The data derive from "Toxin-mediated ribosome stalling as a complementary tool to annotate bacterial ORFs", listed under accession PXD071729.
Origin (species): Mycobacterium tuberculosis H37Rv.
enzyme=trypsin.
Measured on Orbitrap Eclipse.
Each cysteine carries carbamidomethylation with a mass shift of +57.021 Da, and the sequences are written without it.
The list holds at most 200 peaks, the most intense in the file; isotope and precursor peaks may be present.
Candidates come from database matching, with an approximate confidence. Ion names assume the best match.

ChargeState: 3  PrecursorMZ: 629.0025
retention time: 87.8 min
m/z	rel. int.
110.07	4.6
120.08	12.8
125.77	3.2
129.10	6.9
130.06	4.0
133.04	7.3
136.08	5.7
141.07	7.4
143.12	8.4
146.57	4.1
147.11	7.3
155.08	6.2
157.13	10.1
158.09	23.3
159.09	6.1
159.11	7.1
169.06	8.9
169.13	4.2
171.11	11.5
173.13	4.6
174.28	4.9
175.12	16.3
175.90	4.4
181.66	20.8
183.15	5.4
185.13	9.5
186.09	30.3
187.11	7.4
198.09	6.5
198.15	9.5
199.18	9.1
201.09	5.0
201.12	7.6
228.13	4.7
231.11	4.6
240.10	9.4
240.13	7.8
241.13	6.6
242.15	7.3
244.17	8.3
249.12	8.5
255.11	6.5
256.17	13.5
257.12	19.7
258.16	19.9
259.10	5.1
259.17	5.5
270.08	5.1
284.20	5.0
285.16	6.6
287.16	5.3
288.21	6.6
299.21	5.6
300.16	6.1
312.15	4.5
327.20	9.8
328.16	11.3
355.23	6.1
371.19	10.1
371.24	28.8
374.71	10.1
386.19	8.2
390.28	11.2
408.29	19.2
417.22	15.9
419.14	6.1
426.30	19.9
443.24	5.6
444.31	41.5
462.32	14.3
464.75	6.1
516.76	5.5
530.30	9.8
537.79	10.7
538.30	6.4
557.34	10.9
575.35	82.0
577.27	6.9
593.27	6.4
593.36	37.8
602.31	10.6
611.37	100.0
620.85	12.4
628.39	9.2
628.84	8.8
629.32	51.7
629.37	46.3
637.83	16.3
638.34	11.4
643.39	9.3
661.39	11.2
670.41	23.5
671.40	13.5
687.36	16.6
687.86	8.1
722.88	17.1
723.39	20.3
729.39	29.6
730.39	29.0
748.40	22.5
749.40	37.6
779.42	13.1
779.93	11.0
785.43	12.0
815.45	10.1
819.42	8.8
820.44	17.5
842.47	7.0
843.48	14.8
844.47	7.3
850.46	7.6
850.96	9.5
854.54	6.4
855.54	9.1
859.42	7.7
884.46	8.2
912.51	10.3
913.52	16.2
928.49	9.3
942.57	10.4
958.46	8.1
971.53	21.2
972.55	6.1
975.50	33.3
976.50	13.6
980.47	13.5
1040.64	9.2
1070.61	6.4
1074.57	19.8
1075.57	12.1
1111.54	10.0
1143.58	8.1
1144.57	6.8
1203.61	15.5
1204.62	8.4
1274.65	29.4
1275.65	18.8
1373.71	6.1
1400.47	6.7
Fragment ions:
| m/z | ion |
|---|---|
| 158.09 | a2 |
| 159.09 | Imm-W |
| 169.06 | b2-NH3 |
| 175.12 | y1 |
| 186.09 | b2 |
| 240.10 | b3-NH3 |
| 242.15 | AVA internal |
| 256.17 | AAL internal |
| 257.12 | b3 |
| 284.20 | LAV internal |
| 300.16 | VAE internal |
| 327.20 | AAAL internal |
| 328.16 | b4 |
| 355.23 | ALAV internal |
| 371.19 | AVAE internal |
| 371.24 | y3 |
| 537.79 | y9++ |
| 602.31 | y10++ |
| 637.83 | y11++ |
| 638.34 | y11++ isotope |
| 670.41 | y6 |
| 687.36 | y12++ |
| 687.86 | y12++ isotope |
| 722.88 | y13++ |
| 723.39 | y13++ isotope |
| 779.42 | y14++ |
| 785.43 | y7 |
| 850.46 | y16++ |
| 850.96 | y16++ isotope |
| 958.46 | y8-NH3 |
| 975.50 | y8 |
| 976.50 | y8 isotope |
| 1074.57 | y9 |
| 1075.57 | y9 isotope |
| 1203.61 | y10 |
| 1204.62 | y10 isotope |
| 1274.65 | y11 |
| 1275.65 | y11 isotope |
| 1373.71 | y12 |
Sequence: NAAALAVAEVW(kyn)DNGKPVR
Confidence: probable
Alternatives: none
Modified residues: oxidation to kynurenine on W11; Error: +0.2 ppm; Intensity explained: 30%; Precursor neutral mass: 1883.986 Da